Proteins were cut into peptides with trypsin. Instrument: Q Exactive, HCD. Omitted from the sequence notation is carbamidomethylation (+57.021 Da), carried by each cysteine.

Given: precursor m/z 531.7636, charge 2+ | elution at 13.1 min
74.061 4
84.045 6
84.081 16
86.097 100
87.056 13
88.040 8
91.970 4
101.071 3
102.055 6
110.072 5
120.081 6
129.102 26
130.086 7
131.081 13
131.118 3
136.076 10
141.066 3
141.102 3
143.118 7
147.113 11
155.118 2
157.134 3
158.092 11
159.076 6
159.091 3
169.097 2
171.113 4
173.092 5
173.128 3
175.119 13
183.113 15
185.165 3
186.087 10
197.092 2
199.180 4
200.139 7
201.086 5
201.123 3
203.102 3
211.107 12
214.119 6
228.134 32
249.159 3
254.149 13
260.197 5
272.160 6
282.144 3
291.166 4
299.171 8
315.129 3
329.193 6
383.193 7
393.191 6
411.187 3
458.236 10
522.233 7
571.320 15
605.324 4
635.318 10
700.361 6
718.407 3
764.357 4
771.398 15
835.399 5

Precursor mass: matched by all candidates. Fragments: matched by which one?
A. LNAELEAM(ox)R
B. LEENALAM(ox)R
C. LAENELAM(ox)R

Candidate A: LNAELEAM(ox)R.

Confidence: 90%
Fragment matches:
175.119,y1 +R
393.191,y3 +AM(ox)
522.233,y4 +E
635.318,y5 +L
764.357,y6 +E
835.399,y7 +A
228.134,b2 +LN
299.171,b3 +A
158.092,y1-NH3
329.193,y3-CH4SO
458.236,y4-CH4SO
571.320,y5-CH4SO
700.361,y6-CH4SO
771.398,y7-CH4SO
211.107,b2-NH3
282.144,b3-NH3
411.187,b4-NH3
200.139,a2
173.092,AE-CO internal
186.087,NA internal
201.086,AE internal
315.129,NAE internal
84.045,imm. E-H2O
86.097,imm. L/I
87.056,imm. N
102.055,imm. E